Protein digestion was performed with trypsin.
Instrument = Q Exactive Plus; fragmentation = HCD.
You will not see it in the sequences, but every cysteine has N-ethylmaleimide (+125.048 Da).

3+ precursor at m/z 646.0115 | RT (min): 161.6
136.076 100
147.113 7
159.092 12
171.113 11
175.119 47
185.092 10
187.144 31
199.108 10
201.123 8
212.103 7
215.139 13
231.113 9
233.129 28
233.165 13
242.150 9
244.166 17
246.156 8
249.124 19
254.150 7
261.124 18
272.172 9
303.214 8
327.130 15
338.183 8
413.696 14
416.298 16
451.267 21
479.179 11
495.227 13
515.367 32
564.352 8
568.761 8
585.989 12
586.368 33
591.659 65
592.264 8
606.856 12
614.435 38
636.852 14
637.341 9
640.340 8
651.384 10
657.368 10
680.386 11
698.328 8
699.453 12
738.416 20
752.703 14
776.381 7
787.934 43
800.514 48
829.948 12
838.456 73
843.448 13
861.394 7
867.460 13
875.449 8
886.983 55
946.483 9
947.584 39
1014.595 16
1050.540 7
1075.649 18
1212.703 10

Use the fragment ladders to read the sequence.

Precursor m/z = 646.0115, charge = 3+, neutral mass = 1935.013 Da.

y series | from C-terminus | start H2O + H+ (19.018):
y1 175.119: +156.101 = R
y2 303.214: +128.095 = K
y3 416.298: +113.084 = L/I
y4 515.367: +99.069 = V
y5 614.435: +99.068 = V
y6 800.514: +186.079 = W
y7 947.584: +147.070 = F
y8 1075.649: +128.065 = Q
y9 1212.703: +137.054 = H
Step from the final y ion to the whole peptide (MH+): 723.32 = a stretch that the mass alone does not identify

b ions in order from the N-terminus, measured from a proton (1.007):
b2 261.124: +260.117 = tentatively L/I + M(+15.99), or P + Y, order unknown
b 861.394: +600.270 = a stretch that the mass alone does not identify

The complement of y 1212.703 lies 463.20 from b 261.124: a stretch that the mass alone does not identify

What the steps support is [260.117 Da][463.20 Da]HQFWVVLKR; they leave the rest open. Leu and Ile weigh the same, so both are written L.

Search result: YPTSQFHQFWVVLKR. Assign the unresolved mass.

- YP: calculated 260.116, observed 260.117
- TSQF: calculated 463.207, observed 463.20
Total: 1935.016 Da calculated, 1935.013 Da from the precursor.

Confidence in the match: confident, 99%
Matched peaks:
| m/z | ion |
|---|---|
| 175.119 | y1 |
| 303.214 | y2 |
| 416.298 | y3 |
| 515.367 | y4 |
| 614.435 | y5 |
| 800.514 | y6 |
| 947.584 | y7 |
| 1075.649 | y8 |
| 1212.703 | y9 |
| 606.856 | y9^2+ |
| 680.386 | y10^2+ |
| 787.934 | y12^2+ |
| 838.456 | y13^2+ |
| 886.983 | y14^2+ |
| 591.659 | y14^3+ |
| 261.124 | b2 |
| 861.394 | b7 |
| 495.227 | b8^2+ |
| 568.761 | b9^2+ |
| 829.948 | y13-17^2+ |
| 233.129 | a2 |
| 640.340 | precursor-17^3+ |
| 171.113 | internal PT-28 |
| 199.108 | internal PT |
| 698.328 | internal PTSQFH |
| 136.076 | Y immonium |
| 159.092 | W immonium |